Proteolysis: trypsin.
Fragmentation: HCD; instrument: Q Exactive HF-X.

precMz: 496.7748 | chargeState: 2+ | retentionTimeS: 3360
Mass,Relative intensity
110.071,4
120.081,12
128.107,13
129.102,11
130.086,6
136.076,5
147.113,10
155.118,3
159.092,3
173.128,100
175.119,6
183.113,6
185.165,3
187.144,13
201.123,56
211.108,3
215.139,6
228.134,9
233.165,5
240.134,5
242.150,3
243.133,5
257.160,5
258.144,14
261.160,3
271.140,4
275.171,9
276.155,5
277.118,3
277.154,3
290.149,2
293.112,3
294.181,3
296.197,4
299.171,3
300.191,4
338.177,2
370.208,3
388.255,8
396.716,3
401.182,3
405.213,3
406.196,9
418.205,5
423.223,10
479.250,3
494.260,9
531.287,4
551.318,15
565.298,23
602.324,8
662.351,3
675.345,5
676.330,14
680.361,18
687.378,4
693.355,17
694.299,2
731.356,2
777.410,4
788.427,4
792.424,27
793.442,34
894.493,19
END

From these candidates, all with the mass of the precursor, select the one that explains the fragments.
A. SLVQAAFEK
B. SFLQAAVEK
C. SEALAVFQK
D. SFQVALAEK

The answer is A, SLVQAAFEK.

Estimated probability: 99%
Assigned peaks: immonium F = 120.081 | y_1-H2O = 129.102 | y_1-NH3 = 130.086 | y_1 = 147.113 | a_2 = 173.128 | b_2-H2O = 183.113 | b_2 = 201.123 | int(VQ) = 228.134 | y_2-H2O = 258.144 | int(QAA) = 271.140 | y_2 = 276.155 | int(FE) = 277.118 | int(AAF) = 290.149 | int(VQA) = 299.171 | b_3 = 300.191 | y_6-H2O^2 = 338.177 | int(VQAA) = 370.208 | y_7^2 = 396.716 | y_3-H2O = 405.213 | y_3-NH3 = 406.196 | int(QAAF) = 418.205 | y_3 = 423.223 | y_4 = 494.260 | y_5 = 565.298 | y_6-H2O = 675.345 | y_6-NH3 = 676.330 | y_6 = 693.355 | y_7 = 792.424
Likely interfering peptide: VTLEYLQK, 2+, precursor 497.28. Ions: y_2 = 275.171 | y_3 = 388.255 | y_4 = 551.318 | y_5 = 680.361 | y_6 = 793.442 | y_7 = 894.493